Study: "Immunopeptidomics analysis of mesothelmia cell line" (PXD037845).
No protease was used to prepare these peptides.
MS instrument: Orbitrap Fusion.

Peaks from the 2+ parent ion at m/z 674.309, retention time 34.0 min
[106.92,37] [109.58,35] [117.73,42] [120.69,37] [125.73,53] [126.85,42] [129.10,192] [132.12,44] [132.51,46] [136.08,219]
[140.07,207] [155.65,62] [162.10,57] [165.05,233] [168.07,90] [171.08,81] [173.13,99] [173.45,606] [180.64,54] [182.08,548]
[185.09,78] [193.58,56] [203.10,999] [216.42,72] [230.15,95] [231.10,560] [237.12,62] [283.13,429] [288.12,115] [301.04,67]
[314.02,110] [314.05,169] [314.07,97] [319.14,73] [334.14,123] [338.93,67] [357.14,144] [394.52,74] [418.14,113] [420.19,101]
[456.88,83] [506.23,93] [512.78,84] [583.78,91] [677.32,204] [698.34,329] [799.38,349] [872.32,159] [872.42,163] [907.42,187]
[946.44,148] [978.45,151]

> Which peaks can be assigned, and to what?
y(1) +Y at 182.08 | y(2) +T at 283.13 | y(6) at 698.34 | y(7) +T at 799.38 | b(2) +TE at 231.10 | b(3) +G at 288.12 | b(8) at 907.42 | b(9) +A at 978.45 | a(2) at 203.10 | internal TK at 230.15 | internal GNF at 319.14 | internal GNFT at 420.19 | Y immonium at 136.08

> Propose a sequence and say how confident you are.
TEGNFTKEASTY
Assignment confidence: 99%

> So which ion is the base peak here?
The peak at m/z 203.10 is assigned to a(2), which represents the first 2 residues (TE), charge 1+, minus CO.

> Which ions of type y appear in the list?
y1, y2, y6 and y7.

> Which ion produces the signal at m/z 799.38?
Ion y(7) is the peak at m/z 799.38: the last 7 residues (TKEASTY), charge 1+.

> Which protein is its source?
Mucin-16 (MUC16, Q8WXI7), residues 136 to 147.